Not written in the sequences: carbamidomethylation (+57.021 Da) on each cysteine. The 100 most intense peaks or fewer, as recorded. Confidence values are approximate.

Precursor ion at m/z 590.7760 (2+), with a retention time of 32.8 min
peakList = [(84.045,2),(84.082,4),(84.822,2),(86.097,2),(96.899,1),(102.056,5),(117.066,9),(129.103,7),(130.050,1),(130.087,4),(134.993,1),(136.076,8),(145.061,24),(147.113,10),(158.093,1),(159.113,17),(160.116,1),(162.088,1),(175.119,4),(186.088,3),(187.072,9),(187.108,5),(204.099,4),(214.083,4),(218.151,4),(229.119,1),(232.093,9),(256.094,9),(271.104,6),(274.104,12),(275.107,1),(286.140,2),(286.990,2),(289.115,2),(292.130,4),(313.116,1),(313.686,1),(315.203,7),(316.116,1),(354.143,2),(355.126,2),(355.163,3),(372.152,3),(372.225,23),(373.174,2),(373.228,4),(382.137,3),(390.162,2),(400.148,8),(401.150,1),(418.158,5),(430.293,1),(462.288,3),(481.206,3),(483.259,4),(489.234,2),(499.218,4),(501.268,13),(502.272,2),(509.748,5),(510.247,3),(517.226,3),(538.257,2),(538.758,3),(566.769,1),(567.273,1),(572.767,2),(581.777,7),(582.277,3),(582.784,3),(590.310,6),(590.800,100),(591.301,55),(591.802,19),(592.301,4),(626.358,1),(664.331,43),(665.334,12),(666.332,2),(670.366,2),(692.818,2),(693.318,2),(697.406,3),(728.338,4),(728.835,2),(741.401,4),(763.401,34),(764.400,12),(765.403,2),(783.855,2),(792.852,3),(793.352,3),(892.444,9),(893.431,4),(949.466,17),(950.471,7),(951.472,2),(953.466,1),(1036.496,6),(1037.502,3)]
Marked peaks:
- y1, 147.113
- y2, 218.151
- y3, 315.203
- y4, 372.225
- y5, 501.268
- y6, 664.331
- y7, 763.401
- y8, 892.444
- y9, 949.466
- y10, 1036.496
- b2, 145.061
- b3, 232.093
- b4, 289.115
- b5, 418.158
- b6, 517.226
- y1-18, 129.103
- y1-17, 130.087
- y10-18^2, 509.748
- y11-18^2, 538.257
- b3-18, 214.083
- b4-18, 271.104
- b5-18, 400.148
- b6-18, 499.218
- a2, 117.066
- a3, 204.099
- a5, 390.162
- a6, 489.234
- prec-18^2, 581.777
- int. GE, 187.072
- int. EV, 229.119
- int. SGE-18, 256.094
- int. SGE, 274.104
- int. GEV, 286.140
- int. Q[+0.9840]GPA, 355.163
- int. SGEV, 373.174
- E-18 immonium, 84.045
- K-17 immonium, 84.082
- E immonium, 102.056
- Y immonium, 136.076
- int. SGE isotope, 275.107
- y4 isotope, 373.228
- b5-18 isotope, 401.150
- y5 isotope, 502.272
- y10-18^2 isotope, 510.247
- y11-18^2 isotope, 538.758
- prec-18^2 isotope, 582.277
- prec-18^2 2nd isotope, 582.784
- y6 isotope, 665.334
- y6 2nd isotope, 666.332
- y7 isotope, 764.400
- y7 2nd isotope, 765.403
- y9 isotope, 950.471
- y9 2nd isotope, 951.472
- y10 isotope, 1037.502
Match: SGSGEVYQ[+0.9840]GPAK (0.99)
Mods: deamidation on Q8
Theoretical neutral mass: 1179.5408 Da
Precursor error: -2.8 ppm
Intensity explained: 57%
Cleavages seen: 10 of 11
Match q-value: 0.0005
Source protein: Peroxisomal multifunctional enzyme type 2 (Hsd17b4, P51660)
Protein's organism: Mus musculus
Precursor neutral mass: 1179.537 Da
Order not fixed by the main ion series: S1-G2

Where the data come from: This sample is of Mus musculus origin. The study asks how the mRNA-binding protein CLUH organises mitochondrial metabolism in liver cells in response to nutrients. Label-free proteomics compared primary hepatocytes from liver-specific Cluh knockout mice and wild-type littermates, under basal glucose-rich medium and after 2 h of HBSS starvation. Recorded for this sample: material: primary hepatocytes; genotype: liver-specific Cluh knockout. The protease used was trypsin. The peptide ions were fragmented by HCD; the mass spectrometer was Q Exactive.